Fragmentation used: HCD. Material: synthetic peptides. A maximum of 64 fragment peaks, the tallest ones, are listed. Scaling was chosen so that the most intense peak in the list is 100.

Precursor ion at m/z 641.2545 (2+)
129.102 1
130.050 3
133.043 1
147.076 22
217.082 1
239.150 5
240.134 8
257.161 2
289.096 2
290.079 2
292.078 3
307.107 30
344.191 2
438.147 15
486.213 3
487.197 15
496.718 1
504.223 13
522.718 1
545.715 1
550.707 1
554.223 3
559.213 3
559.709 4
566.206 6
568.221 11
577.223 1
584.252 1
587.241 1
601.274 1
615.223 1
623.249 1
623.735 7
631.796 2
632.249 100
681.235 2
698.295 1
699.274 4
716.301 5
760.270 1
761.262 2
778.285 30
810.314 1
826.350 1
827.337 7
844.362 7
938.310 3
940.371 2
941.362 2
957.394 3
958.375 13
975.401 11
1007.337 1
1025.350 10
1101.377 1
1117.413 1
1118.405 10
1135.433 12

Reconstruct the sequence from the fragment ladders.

Precursor neutral mass is 1280.494 Da (m/z 641.2545, charge state 2+).

y ladder from the C-terminus, baseline water + proton = 19.018:
y1 147.076: +128.058 = Q
y2 307.107: +160.031 = C(+57.02)
y3 438.147: +131.040 = M
y4 566.206: +128.059 = Q
y5 681.235: +115.029 = D
y6 778.285: +97.050 = P
y7 938.310: +160.025 = C(+57.02)
y8 1025.350: +87.040 = S
Intact peptide (MH+) less the final y ion: 256.15 = perhaps K + Q (order unknown)

Beginning at a proton (1.007), read the b ions from the N-terminus:
b2 257.161: +256.154 = perhaps K + Q (order unknown)
b3 344.191: +87.030 = S
b4 504.223: +160.032 = C(+57.02)
b5 601.274: +97.051 = P
b6 716.301: +115.027 = D
b7 844.362: +128.061 = Q
b8 975.401: +131.039 = M
b9 1135.433: +160.032 = C(+57.02)
Gap between the last b ion and the whole peptide (MH+, less water): 128.06 = Q

These singly charged ions give only part of the sequence: (256.154 Da)SC[Carbamidomethyl]PDQMC[Carbamidomethyl]Q.

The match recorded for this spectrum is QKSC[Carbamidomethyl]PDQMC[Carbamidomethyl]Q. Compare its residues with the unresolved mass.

256.154 = QK (calculated 256.154)
Calculated mass 1280.495 Da; observed 1280.494 Da.

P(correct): 0.99
Annotation: 632.249: precursor-H2O²⁺, 307.107: y2, 778.285: y6, 147.076: y1, 487.197: b4-NH3, 438.147: y3, 958.375: b8-NH3, 504.223: b4, 1135.433: b9, 975.401: b8, 568.221: b9²⁺, 1025.350: y8, 1118.405: b9-NH3, 240.134: b2-NH3, 827.337: b7-NH3, 844.362: b7, 566.206: y4, 239.150: b2-H2O, 716.301: b6, 559.709: b9-NH3²⁺, 699.274: b6-NH3, 938.310: y7, 559.213: b9-H2O²⁺, 486.213: b4-H2O, 957.394: b8-H2O, 292.078: internal-MC[Carbamidomethyl], 130.050: y1-NH3, 257.161: b2, 344.191: b3, 289.096: y2-H2O, 290.079: y2-NH3, 761.262: y6-NH3, 681.235: y5, 133.043: immonium C(cam), 1117.413: b9-H2O, 826.350: b7-H2O, 577.223: y9²⁺, 760.270: y6-H2O, 584.252: b5-NH3, 698.295: b6-H2O, 601.274: b5, 1007.337: y8-H2O